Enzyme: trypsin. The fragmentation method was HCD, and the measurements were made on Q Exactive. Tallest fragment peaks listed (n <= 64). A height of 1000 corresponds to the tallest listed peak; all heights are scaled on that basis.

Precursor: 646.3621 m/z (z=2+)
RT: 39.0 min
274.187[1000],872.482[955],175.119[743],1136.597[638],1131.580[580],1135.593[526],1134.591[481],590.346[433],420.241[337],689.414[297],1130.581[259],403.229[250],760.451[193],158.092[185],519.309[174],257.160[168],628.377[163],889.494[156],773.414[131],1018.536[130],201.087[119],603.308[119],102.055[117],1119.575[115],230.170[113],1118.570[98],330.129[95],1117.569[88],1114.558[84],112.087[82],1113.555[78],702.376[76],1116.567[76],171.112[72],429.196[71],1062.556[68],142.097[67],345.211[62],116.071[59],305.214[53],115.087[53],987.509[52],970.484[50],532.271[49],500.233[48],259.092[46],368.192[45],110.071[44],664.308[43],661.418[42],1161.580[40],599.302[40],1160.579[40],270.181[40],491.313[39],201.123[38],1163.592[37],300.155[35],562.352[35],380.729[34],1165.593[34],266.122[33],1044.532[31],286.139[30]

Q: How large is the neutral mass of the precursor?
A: 1290.710 Da = 2 × (m/z − 1.00728).

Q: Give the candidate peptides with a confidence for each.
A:
1. (+304.21)-DVAVAEEVR	0.99

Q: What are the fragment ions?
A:
y2	274.187
y8	872.482
y1	175.119
b3	590.346
b1	420.241
b4	689.414
y3	403.229
b5	760.451
y1-NH3	158.092
b2	519.309
y2-NH3	257.160
b6	889.494
y7	773.414
b7	1018.536
internal AE	201.087
y5	603.308
imm E	102.055
internal AEE	330.129
imm R-NH3	112.087
y6	702.376
internal VA	171.112
internal VAEE	429.196
tag ion	305.214
y4	532.271
internal EE	259.092
a4	661.418
internal VAV	270.181
a2	491.313
internal VAE	300.155
a3	562.352

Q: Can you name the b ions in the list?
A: b1, b2, b3, b4, b5, b6 and b7.

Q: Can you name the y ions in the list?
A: y1, y2, y3, y4, y5, y6, y7 and y8.